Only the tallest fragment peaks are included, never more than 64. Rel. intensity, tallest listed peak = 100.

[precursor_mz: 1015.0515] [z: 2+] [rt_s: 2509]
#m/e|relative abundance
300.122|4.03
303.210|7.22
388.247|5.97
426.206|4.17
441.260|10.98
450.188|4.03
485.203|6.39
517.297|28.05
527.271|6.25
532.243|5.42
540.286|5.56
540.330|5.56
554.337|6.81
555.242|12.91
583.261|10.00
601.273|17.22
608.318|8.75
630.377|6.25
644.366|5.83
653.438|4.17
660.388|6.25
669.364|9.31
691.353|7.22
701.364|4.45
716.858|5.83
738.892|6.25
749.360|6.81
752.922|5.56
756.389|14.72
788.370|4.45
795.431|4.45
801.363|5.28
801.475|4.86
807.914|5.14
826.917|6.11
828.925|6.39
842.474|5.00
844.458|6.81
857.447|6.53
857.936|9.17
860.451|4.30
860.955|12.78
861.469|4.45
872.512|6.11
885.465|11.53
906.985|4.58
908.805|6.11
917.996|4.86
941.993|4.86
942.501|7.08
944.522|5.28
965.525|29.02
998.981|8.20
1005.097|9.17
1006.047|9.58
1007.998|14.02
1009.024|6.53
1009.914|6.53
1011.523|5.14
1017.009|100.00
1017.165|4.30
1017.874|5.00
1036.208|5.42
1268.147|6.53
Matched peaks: 517.30 is y5; 630.38 is y6; 872.51 is y8; 860.45 is y15++; 965.53 is y17++; 441.26 is b4; 554.34 is b5; 669.36 is b6; 756.39 is b7; 885.47 is b16++; 941.99 is b17++; 691.35 is b12-H2O++; 1006.05 is prec-H2O++; 942.50 is b17++ 13C
Possible identities: {"VPIMIDSSKWEIIEAGLK": "99%"}
Elemental formula: C93H153N21O27S
Theoretical neutral mass: 2028.0965 Da
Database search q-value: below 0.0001

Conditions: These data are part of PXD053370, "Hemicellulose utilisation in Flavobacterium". The specimen is from Flavobacterium sp. F52. The sample: material: whole cells; medium: minimal A medium with glucose. The protease used was trypsin. Spectra from Orbitrap Fusion.